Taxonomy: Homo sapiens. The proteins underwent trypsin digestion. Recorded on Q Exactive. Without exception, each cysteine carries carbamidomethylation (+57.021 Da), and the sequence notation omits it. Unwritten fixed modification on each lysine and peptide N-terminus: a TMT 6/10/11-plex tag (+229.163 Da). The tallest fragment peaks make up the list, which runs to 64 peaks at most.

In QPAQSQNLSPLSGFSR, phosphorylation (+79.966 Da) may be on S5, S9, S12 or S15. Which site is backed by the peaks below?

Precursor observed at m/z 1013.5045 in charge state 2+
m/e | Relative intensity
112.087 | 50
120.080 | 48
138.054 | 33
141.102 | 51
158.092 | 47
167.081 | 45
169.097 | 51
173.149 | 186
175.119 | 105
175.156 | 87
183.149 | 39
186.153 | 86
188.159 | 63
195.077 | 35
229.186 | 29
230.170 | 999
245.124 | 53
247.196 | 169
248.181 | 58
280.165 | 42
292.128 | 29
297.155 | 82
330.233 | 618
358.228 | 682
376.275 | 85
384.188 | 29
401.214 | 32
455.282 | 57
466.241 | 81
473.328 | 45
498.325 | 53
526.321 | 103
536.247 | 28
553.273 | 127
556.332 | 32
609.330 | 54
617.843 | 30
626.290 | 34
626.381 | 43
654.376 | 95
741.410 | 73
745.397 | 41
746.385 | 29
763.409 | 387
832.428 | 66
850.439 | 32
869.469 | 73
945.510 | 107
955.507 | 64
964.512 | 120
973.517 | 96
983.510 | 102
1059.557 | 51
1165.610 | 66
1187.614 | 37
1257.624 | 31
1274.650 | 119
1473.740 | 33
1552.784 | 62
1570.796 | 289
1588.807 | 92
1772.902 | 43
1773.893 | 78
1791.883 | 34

y5 at 553.273 and y7 at 763.409 can be explained by S9 but not by S12. A fit to b5 at 741.410, b6 at 869.469 and b7 at 983.510 is obtained with S9 and not with S5. With the modification on S9 there is a fit to y4 at 466.241, y5 at 553.273 and y7 at 763.409; with it on S15 there is not. It is on S9, making the peptide QPAQSQNLS[+79.9663]PLSGFSR.

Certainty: very strong, 99%
Explained peaks:
175.119 → y1
466.241 → y4
553.273 → y5
763.409 → y7
358.228 → b1
455.282 → b2
526.321 → b3
654.376 → b4
741.410 → b5
869.469 → b6
983.510 → b7
1473.740 → b11
158.092 → y1-NH3
245.124 → y2-NH3
536.247 → y5-NH3
745.397 → y7-H2O
746.385 → y7-NH3
832.428 → y8-H3PO4
945.510 → y9-H3PO4
1059.557 → y10-H3PO4
1187.614 → y11-H3PO4
1274.650 → y12-H3PO4
1570.796 → y15-H3PO4
1165.610 → b9-H3PO4
330.233 → a1
498.325 → a3
626.381 → a4
964.512 → precursor-H3PO4^2+
141.102 → internal PA-CO
169.097 → internal PA
292.128 → internal SGF
297.155 → internal PAQ
384.188 → internal PAQS
626.290 → internal PAQSQN
112.087 → immonium R-NH3
120.080 → immonium F
230.170 → cleaved tag